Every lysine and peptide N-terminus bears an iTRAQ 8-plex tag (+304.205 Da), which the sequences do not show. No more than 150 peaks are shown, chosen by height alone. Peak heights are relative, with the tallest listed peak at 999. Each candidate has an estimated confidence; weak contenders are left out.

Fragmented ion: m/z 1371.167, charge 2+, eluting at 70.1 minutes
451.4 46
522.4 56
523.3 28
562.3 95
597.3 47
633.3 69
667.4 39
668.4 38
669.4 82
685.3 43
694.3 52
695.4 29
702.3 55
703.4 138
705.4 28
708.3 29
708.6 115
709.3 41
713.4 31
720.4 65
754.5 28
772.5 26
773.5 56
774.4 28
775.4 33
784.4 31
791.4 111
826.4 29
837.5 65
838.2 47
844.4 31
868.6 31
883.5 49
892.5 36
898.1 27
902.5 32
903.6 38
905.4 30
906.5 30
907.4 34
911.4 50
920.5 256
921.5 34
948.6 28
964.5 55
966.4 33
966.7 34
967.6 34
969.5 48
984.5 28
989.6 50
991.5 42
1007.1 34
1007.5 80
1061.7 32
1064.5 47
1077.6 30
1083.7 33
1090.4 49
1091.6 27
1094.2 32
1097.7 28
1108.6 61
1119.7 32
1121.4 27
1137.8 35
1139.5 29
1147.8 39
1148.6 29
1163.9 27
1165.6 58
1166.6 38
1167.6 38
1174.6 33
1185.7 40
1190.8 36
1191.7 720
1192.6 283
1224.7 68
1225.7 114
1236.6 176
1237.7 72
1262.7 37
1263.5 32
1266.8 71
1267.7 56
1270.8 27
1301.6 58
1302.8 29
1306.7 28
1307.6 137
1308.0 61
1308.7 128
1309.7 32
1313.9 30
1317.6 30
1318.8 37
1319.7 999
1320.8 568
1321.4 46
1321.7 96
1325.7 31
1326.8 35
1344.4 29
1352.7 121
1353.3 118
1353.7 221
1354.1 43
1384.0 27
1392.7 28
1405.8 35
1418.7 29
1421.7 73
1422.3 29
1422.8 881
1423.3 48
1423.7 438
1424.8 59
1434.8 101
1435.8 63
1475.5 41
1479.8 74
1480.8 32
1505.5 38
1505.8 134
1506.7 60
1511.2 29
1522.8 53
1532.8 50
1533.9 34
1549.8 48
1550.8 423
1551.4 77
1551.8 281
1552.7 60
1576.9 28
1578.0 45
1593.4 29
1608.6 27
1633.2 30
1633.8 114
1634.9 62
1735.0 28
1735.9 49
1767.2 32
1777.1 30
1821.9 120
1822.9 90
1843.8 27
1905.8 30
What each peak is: 451.4 is y1 | 522.4 is y2 | 708.6 is y4 | 837.5 is y5 | 966.4 is y6 | 1191.7 is y8 | 1262.7 is y9 | 1319.7 is y10 | 1434.8 is y11 | 1505.8 is y12 | 1576.9 is y13 | 1633.8 is y14 | 1735.0 is y15 | 1821.9 is y16 | 562.3 is b3 | 720.4 is b5 | 791.4 is b6 | 920.5 is b7 | 1007.5 is b8 | 1108.6 is b9 | 1165.6 is b10 | 1236.6 is b11 | 1307.6 is b12 | 1422.8 is b13 | 1479.8 is b14 | 1550.8 is b15 | 1077.6 is y7-NH3 | 702.3 is b5-H2O | 703.4 is b5-NH3 | 773.5 is b6-H2O | 989.6 is b8-H2O | 1532.8 is b15-H2O | 892.5 is a7 | 774.4 is b6-H2O iso1 | 921.5 is b7 iso1 | 1166.6 is b10 iso1 | 1192.6 is y8 iso1 | 1237.7 is b11 iso1 | 1263.5 is y9 iso1 | 1320.8 is y10 iso1 | 1435.8 is y11 iso1 | 1480.8 is b14 iso1 | 1506.7 is y12 iso1 | 1533.9 is b15-H2O iso1 | 1634.9 is y14 iso1 | 1822.9 is y16 iso1
Top candidate: AGEASAESTGAADGAPQEEGEAK, high
Modifications: only the fixed ones
Elemental formula: C98[13C]14H181N31[15N]2O46
Monoisotopic mass: 2740.3249 Da
Matched intensity: 57%
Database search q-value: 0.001
Stretches of unproven order: A1-E3, A4-S5, P16-Q17, G20-E21

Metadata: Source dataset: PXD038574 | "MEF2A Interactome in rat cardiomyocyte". Origin (species): Rattus norvegicus. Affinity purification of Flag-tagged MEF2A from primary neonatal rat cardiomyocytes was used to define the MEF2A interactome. Conditions of this sample: strain: Sprague Dawley; material: primary neonatal cardiomyocytes; treatment: anti-Flag immunoprecipitation; medium: DMEM/F12 with 10% fetal bovine serum; mixed conditions: 3 Flag-MEF2A transfected and 3 non-transfected control IPs. The protease used was trypsin. Fragmentation was carried out by CID, with Orbitrap Fusion as the instrument. Fragments were measured at unit resolution, so match them within 0.5 m/z.